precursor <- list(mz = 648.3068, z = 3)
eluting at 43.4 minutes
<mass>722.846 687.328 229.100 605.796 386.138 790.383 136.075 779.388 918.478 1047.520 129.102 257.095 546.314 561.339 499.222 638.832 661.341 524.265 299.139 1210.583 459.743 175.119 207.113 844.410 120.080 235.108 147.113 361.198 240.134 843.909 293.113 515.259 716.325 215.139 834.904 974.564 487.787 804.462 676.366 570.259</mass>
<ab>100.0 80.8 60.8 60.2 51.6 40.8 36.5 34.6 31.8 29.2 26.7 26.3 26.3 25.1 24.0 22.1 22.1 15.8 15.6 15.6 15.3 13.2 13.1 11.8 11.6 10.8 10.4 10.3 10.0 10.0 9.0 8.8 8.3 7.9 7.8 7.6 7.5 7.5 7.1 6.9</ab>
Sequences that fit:
* C[+39.9949]LELAYYEKEDGKWR | moderate
Measured neutral mass: 1941.899 Da
Assignments: 175.119 is y1+; 361.198 is y2+; 546.314 is y4+; 661.341 is y5+; 790.383 is y6+; 918.478 is y7+; 459.743 is y7++; 1047.520 is y8+; 524.265 is y8++; 1210.583 is y9+; 605.796 is y9++; 687.328 is y10++; 722.846 is y11++; 779.388 is y12++; 843.909 is y13++; 257.095 is b2+; 386.138 is b3+; 499.222 is b4+; 570.259 is b5+; 515.259 is y8-H2O++; 834.904 is y13-H2O++; 229.100 is a2+; 207.113 is internal AY-CO; 235.108 is internal AY; 293.113 is internal YE; 136.075 is immonium Y; 844.410 is y13++ iso1

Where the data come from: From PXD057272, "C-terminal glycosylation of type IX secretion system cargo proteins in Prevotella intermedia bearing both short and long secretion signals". The sample was sourced from Prevotella intermedia ATCC 25611 = DSM 20706. The sample: strain: ATCC 25611; medium: brain-heart infusion and tryptic soy broth with hemin, vitamin K and cysteine; time: 24 h growth. Proteolytic enzyme: trypsin. Acquisition was done on Orbitrap Fusion Lumos.